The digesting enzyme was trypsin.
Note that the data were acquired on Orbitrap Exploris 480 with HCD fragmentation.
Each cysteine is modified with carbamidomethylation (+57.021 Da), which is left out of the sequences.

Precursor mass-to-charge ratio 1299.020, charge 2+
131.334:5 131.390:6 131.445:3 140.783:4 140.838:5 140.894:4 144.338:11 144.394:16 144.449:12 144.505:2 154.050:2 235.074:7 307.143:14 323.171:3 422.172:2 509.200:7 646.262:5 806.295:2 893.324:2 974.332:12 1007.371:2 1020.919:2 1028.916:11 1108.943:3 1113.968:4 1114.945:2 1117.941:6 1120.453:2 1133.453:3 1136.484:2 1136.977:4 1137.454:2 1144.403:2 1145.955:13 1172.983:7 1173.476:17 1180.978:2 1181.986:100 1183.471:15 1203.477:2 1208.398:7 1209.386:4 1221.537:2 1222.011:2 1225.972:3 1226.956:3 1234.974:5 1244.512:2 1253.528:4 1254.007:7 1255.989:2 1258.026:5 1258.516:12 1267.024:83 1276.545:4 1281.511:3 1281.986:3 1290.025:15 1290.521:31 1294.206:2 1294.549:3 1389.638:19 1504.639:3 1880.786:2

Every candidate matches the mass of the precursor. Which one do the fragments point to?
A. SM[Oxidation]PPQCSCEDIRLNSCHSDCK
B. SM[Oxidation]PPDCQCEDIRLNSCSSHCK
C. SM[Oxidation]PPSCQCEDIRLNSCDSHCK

A
The matched b and y ions number 19 for A, 6 for B and 15 for C.

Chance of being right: 99%
Peak labels: b2+ at 235.07; y2+ at 307.14; internal PPQ at 323.17; y3+ at 422.17; y4+ at 509.20; y5+ at 646.26; y6+ at 806.30; y7+ at 893.32; y8+ at 1007.37; y16++ at 1020.92; y9+ at 1120.45; y18++ at 1133.45; b19-NH3++ at 1137.45; b10-CH4SO+ at 1144.40; b19++ at 1145.96; y19-H2O++ at 1172.98; y19-NH3++ at 1173.48; y19++ at 1181.99; b10+ at 1208.40; b20++ at 1225.97; prec-CH4SO++ at 1267.02; y10+ at 1276.55; prec-H2O++ at 1290.03; prec-NH3++ at 1290.52; y11+ at 1389.64; y12+ at 1504.64; y15+ at 1880.79